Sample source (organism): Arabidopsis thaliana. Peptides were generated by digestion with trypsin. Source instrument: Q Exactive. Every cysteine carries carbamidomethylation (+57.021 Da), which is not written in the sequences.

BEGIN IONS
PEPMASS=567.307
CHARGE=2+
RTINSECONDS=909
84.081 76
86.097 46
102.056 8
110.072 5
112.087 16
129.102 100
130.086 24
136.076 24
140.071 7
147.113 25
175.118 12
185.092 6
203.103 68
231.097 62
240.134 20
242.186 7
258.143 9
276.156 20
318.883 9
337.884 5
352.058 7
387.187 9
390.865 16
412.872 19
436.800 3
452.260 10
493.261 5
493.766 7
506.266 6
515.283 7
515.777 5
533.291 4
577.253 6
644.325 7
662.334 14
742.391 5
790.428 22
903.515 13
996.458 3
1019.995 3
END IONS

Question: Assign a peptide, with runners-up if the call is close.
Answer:
- TELKEKEEK - high

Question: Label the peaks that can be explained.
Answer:
- immonium K-NH3, 84.08
- immonium L/I, 86.10
- immonium E, 102.06
- y1-H2O, 129.10
- y1-NH3, 130.09
- y1, 147.11
- a2, 203.10
- b2, 231.10
- internal-LK, 242.19
- y2-H2O, 258.14
- y2, 276.16
- y3-H2O, 387.19
- y7++, 452.26
- y4-H2O, 515.28
- y4, 533.29
- y5-H2O, 644.33
- y5, 662.33
- y6, 790.43
- y7, 903.52

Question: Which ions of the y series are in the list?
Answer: y1, y2, y4, y5, y6 and y7.

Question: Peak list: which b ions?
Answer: b2.